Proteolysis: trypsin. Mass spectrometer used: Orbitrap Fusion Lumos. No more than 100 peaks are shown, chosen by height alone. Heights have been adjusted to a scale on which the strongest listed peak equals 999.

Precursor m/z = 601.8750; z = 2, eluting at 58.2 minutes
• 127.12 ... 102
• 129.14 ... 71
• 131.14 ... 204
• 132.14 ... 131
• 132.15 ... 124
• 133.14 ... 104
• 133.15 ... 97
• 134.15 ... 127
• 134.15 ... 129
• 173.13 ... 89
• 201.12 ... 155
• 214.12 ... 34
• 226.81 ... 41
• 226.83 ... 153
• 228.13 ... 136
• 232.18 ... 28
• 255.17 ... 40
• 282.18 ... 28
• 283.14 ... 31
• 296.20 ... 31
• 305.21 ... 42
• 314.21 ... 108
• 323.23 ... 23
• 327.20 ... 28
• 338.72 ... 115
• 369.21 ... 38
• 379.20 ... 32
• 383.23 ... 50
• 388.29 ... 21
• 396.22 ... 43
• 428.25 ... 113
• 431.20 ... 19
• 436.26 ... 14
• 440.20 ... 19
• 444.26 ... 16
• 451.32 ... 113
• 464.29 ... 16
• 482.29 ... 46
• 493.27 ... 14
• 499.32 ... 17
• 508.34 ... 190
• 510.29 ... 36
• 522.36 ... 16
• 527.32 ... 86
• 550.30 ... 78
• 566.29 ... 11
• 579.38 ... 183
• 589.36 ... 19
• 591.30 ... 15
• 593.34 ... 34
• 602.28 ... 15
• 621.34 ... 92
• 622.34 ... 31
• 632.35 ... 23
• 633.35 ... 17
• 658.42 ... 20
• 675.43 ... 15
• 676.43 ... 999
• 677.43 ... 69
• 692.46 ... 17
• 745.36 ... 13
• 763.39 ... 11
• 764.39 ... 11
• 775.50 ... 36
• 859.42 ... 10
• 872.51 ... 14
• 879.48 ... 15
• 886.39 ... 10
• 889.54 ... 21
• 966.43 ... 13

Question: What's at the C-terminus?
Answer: Lysine (K)

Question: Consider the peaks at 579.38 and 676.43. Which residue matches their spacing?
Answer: A difference of 97.05 is observed; it matches proline (P), residue mass 97.05.

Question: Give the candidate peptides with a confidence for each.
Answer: SLLNVPAGK[TMTpro]
Match probability: 99%

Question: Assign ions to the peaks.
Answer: 127.12: reporter | 129.14: reporter | 131.14: reporter | 132.14: reporter | 132.15: reporter | 133.14: reporter | 133.15: reporter | 134.15: reporter | 134.15: reporter | 173.13: a2 | 201.12: b2 | 214.12: int. NV | 228.13: int. LN | 296.20: b3-18 | 305.21: intact tag | 314.21: b3 | 327.20: int. LNV | 338.72: y4(2+) | 428.25: b4 | 451.32: y1 | 499.32: a5 | 508.34: y2 | 510.29: b5-17 | 527.32: b5 | 579.38: y3 | 658.42: y4-18 | 676.43: y4 | 677.43: y4 13C | 775.50: y5 | 872.51: y6-17 | 889.54: y6

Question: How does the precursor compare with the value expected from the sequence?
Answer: Against the calculated m/z of 601.8750, the error is -0.1 ppm.